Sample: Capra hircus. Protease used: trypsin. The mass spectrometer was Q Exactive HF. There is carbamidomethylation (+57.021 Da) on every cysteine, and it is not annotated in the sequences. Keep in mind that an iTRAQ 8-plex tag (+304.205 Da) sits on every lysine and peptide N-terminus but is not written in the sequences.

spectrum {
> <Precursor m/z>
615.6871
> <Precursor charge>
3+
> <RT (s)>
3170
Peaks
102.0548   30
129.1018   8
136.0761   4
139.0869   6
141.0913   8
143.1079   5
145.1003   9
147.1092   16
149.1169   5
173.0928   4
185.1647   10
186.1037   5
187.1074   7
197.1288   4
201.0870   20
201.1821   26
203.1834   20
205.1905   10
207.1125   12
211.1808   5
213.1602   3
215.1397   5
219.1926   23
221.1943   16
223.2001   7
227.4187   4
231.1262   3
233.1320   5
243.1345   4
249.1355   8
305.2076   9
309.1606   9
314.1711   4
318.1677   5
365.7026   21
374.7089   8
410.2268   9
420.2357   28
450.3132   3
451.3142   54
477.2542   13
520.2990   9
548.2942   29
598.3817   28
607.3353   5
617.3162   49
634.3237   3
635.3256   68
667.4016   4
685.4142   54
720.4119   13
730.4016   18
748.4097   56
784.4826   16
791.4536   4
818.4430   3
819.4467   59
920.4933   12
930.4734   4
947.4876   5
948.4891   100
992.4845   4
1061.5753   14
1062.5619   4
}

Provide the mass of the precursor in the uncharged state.
1844.039 Da; that is (m/z − 1.00728) times 3.

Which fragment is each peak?
102.0548 immonium E
173.0928 int AE-CO
185.1647 int LV-CO
187.1074 int VS
201.0870 int AE
213.1602 int LV
215.1397 int EL-CO
243.1345 int EL
314.1711 int LAE
420.2357 b1
451.3142 y1
477.2542 b2
520.2990 a3
548.2942 b3
598.3817 y2
607.3353 a4
617.3162 b4-H2O
635.3256 b4
667.4016 y3-H2O
685.4142 y3
720.4119 a5
730.4016 b5-H2O
748.4097 b5
784.4826 y4
791.4536 a6
819.4467 b6
920.4933 a7
930.4734 b7-H2O
948.4891 b7
1061.5753 b8

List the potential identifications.
DGASLAELVSFK, probability 99%

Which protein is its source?
PCI domain-containing protein 2 (A0A8C2Y001), residues 12 to 23; it is shared, with other genes numbering 4.

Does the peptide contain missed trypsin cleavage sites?
Missed sites: 0.

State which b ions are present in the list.
b1, b2, b3, b4, b5, b6, b7 and b8.